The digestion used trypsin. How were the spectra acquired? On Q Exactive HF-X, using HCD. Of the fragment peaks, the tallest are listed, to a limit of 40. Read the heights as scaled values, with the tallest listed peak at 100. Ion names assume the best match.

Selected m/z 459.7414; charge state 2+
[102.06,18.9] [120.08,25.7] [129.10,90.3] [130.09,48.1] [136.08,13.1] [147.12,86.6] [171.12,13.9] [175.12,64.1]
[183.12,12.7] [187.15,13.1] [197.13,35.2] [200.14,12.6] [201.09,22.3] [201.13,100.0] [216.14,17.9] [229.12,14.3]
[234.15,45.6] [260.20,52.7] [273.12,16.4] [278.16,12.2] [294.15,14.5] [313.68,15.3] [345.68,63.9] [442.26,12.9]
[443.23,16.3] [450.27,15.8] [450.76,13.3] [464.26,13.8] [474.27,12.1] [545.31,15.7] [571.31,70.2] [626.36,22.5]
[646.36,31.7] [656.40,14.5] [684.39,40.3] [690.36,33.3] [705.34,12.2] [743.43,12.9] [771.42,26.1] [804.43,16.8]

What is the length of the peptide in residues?
The peptide has 8 residues.

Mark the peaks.
147.12 [y1]; 294.15 [y2]; 464.26 [y4]; 690.36 [y6]; 345.68 [y6++]; 229.12 [b2]; 129.10 [y1-H2O]; 130.09 [y1-NH3]; 626.36 [y6-CH4SO]; 313.68 [y6-CH4SO++]; 201.13 [a2]; 102.06 [Imm-E]

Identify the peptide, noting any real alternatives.
DIPEGIM(ox)K (0.95)

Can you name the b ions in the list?
b2.